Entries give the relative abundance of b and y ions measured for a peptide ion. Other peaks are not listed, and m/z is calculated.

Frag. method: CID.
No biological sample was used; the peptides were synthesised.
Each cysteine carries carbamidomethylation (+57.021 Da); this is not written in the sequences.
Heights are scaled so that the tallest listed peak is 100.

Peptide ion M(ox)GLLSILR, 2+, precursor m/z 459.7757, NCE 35
175.119, 5 "y1"
205.064, 22 "b2"
244.663, 1 "y4++"
288.203, 10 "y2"
301.205, 2 "y5++"
318.148, 61 "b3"
357.747, 2 "y6++"
401.287, 10 "y3"
431.232, 23 "b4"
488.319, 55 "y4"
518.264, 3 "b5"
601.403, 100 "y5"
631.348, 2 "b6"
714.487, 8 "y6"
744.432, 3 "b7"
771.509, 5 "y7"

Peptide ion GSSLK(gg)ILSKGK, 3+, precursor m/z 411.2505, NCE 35
145.061, 4 "b2"
204.134, 2 "y2"
266.676, 4 "y5++"
323.218, 4 "y6++"
332.229, 2 "y3"
345.177, 1 "b4"
419.261, 13 "y4"
444.287, 12 "y7++"
500.829, 20 "y8++"
532.345, 9 "y5"
543.319, 3 "b10++"
544.345, 100 "y9++"
587.315, 4 "b5"
587.861, 2 "y10++"
645.429, 2 "y6"
700.399, 3 "b6"

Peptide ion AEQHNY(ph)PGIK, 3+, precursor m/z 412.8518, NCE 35
130.602, 1 "y2++"
147.113, 8 "y1"
201.087, 49 "b2"
207.639, 10 "y4++"
233.606, 3 "b4++"
260.197, 4 "y2"
290.627, 4 "b5++"
317.218, 12 "y3"
329.146, 13 "b3"
386.175, 21 "y6++"
414.271, 1 "y4"
454.705, 25 "y7++"
460.669, 2 "b7++"
466.204, 7 "b4"
489.179, 5 "b8++"
518.734, 100 "y8++"
545.721, 20 "b9++"
580.247, 13 "b5"
583.255, 35 "y9++"
657.301, 3 "y5"
771.344, 4 "y6"
823.277, 4 "b6"
908.403, 1 "y7"

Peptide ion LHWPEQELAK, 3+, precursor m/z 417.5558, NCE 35
147.113, 5 "y1"
218.150, 9 "y2"
219.118, 16 "b3++"
230.642, 2 "y4++"
251.150, 24 "b2"
267.645, 5 "b4++"
294.671, 14 "y5++"
331.234, 24 "y3"
332.166, 100 "b5++"
359.193, 2 "y6++"
396.195, 74 "b6++"
407.719, 9 "y7++"
437.230, 9 "b3"
460.277, 71 "y4"
500.759, 33 "y8++"
517.259, 11 "b8++"
534.282, 30 "b4"
552.777, 12 "b9++"
569.288, 3 "y9++"
588.335, 61 "y5"
663.325, 13 "b5"
717.378, 2 "y6"
791.383, 2 "b6"
920.426, 1 "b7"

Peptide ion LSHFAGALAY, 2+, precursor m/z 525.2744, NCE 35
182.081, 41 "y1"
253.118, 31 "y2"
338.182, 2 "b3"
366.202, 7 "y3"
399.219, 9 "b8++"
434.737, 82 "b9++"
437.239, 1 "y4"
485.251, 3 "b4"
494.261, 3 "y5"
556.288, 6 "b5"
565.298, 2 "y6"
613.309, 2 "b6"
684.346, 18 "b7"
712.366, 1 "y7"
797.430, 69 "b8"
868.468, 100 "b9"

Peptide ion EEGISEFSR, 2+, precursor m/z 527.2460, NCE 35
175.119, 2 "y1"
259.092, 2 "b2"
262.151, 8 "y2"
398.203, 2 "y7++"
409.219, 20 "y3"
429.198, 4 "b4"
538.262, 13 "y4"
625.294, 100 "y5"
738.378, 2 "y6"
795.400, 9 "y7"

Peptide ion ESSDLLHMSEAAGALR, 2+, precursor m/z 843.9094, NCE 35
359.240, 3 "y3"
416.262, 12 "y4"
487.299, 16 "y5"
521.759, 22 "y10++"
532.225, 9 "b5"
558.336, 19 "y6"
565.245, 3 "b10++"
578.301, 9 "y11++"
600.764, 6 "b11++"
634.843, 22 "y12++"
645.309, 12 "b6"
687.378, 19 "y7"
692.356, 6 "y13++"
700.312, 9 "b14++"
735.872, 19 "y14++"
774.410, 69 "y8"
779.388, 19 "y15++"
782.368, 34 "b7"
905.451, 75 "y9"
913.408, 25 "b8"
1042.510, 100 "y10"
1129.483, 9 "b10"
1155.594, 25 "y11"
1200.520, 6 "b11"
1268.678, 6 "y12"
1271.557, 6 "b12"
1512.700, 3 "b15"

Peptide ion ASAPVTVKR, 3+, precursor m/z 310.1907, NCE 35
159.076, 16 "b2"
301.703, 2 "y5++"
303.214, 1 "y2"
350.229, 21 "y6++"
385.748, 100 "y7++"
429.264, 62 "y8++"

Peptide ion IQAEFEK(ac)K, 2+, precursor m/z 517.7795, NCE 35
242.150, 45 "b2"
313.187, 11 "b3"
317.218, 9 "y2"
442.230, 6 "b4"
446.261, 5 "y3"
461.237, 15 "y7++"
589.298, 2 "b5"
593.329, 17 "y4"
718.341, 3 "b6"
722.372, 22 "y5"
793.409, 100 "y6"
888.446, 5 "b7"
921.468, 5 "y7"

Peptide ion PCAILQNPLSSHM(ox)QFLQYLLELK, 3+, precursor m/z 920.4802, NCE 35
329.128, 22 "b3"
389.239, 6 "y3"
442.212, 22 "b4"
453.768, 6 "y7++"
502.324, 8 "y4"
510.310, 3 "y8++"
555.296, 17 "b5"
615.408, 8 "y5"
647.874, 6 "y10++"
659.832, 14 "b12++"
683.354, 17 "b6"
733.350, 17 "b13++"
778.471, 19 "y6"
789.921, 28 "y12++"
797.397, 22 "b7"
833.437, 19 "y13++"
870.913, 19 "b15++"
876.953, 31 "y14++"
894.450, 17 "b8"
906.529, 17 "y7"
927.456, 6 "b16++"
933.495, 6 "y15++"
982.021, 53 "y16++"
991.485, 22 "b17++"
1007.534, 19 "b9"
1019.614, 8 "y8"
1039.043, 64 "y17++"
1073.016, 11 "b18++"
1094.566, 33 "b10"
1103.072, 25 "y18++"
1129.558, 14 "b19++"
1159.614, 97 "y19++"
1166.682, 8 "y9"
1181.598, 6 "b11"
1186.100, 11 "b20++"
1216.156, 28 "y20++"
1250.622, 19 "b21++"
1251.675, 100 "y21++"
1294.741, 14 "y10"
1307.164, 6 "b22++"
1318.657, 3 "b12"
1331.690, 14 "y22++"
1441.776, 8 "y11"
1752.899, 3 "y14"